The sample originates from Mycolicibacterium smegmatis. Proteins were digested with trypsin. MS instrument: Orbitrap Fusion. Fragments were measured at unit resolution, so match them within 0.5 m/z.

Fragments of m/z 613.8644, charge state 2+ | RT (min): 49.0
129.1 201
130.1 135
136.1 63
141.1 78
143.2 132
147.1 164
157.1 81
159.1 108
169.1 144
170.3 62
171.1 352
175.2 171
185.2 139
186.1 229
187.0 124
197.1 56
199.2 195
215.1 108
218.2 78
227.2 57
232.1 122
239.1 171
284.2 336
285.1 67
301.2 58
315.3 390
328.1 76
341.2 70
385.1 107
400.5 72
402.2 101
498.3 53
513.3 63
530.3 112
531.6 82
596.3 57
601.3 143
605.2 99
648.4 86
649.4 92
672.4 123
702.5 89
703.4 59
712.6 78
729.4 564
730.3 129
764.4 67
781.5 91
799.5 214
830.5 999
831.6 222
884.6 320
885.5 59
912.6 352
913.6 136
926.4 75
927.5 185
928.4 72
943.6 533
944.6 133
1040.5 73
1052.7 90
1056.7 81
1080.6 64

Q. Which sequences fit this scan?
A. VAIITGAAQGIGR (prob. 0.99)

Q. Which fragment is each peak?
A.
- 830.5: y(9)
- 729.4: y(8)
- 943.6: y(10)
- 171.1: b(2)
- 284.2: b(3)
- 831.6: y(9) iso1
- 175.2: y(1)
- 601.3: y(6)
- 944.6: y(10) iso1
- 143.2: a(2)
- 730.3: y(8) iso1
- 672.4: y(7)
- 232.1: y(2)
- 530.3: y(5)
- 215.1: y(2)-NH3
- 402.2: y(4)
- 605.2: precursor-H2O²⁺
- 1052.7: b(12)
- 1056.7: y(11)
- 157.1: y(1)-H2O
- 513.3: y(5)-NH3
- 301.2: y(6)²⁺
- 498.3: b(5)

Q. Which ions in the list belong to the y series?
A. y1, y2, y4, y5, y6, y7, y8, y9, y10 and y11.

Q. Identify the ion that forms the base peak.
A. You are looking at y(9) at m/z 830.5, which corresponds to the last 9 residues (TGAAQGIGR), charge 1+.

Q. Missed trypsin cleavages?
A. Zero missed sites.

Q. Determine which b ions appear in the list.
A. b2, b3, b5 and b12.